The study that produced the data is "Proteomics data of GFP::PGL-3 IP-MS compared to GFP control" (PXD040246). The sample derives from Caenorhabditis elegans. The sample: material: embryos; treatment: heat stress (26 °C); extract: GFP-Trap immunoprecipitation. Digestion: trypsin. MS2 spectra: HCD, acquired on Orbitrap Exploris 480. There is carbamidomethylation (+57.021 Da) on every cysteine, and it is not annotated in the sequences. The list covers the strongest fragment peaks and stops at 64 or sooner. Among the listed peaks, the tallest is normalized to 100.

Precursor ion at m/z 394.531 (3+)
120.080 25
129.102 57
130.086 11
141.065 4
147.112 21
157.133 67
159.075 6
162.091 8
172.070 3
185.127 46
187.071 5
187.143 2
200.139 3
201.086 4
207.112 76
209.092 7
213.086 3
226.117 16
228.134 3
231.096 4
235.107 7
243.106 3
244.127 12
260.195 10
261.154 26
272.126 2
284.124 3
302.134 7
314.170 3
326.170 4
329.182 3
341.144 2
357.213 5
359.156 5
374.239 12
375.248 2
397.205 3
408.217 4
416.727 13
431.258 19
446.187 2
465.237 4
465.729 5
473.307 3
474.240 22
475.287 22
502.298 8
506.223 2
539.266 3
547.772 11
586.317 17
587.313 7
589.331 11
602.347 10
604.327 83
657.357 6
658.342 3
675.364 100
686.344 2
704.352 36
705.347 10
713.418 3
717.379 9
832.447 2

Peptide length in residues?
11 residues long.

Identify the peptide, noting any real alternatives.
SFDKDSAGNLK
Match probability: 99%

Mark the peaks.
immonium F = 120.080; y1-18 = 129.102; y1-17 = 130.086; y1 = 147.112; a2 = 207.112; b2 = 235.107; int(AGN) = 243.106; y2 = 260.195; y3-17 = 357.213; int(DKD) = 359.156; y3 = 374.239; y8-17^2 = 408.217; y8^2 = 416.727; y4 = 431.258; int(DKDS) = 446.187; y9-18^2 = 465.237; y9-17^2 = 465.729; y9^2 = 474.240; y5 = 502.298; int(FDKD) = 506.223; y10-17^2 = 539.266; y10^2 = 547.772; y6 = 589.331; y7-18 = 686.344; y7 = 704.352; y8 = 832.447

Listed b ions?
b2.

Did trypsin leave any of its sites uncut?
The count is 1, after K4.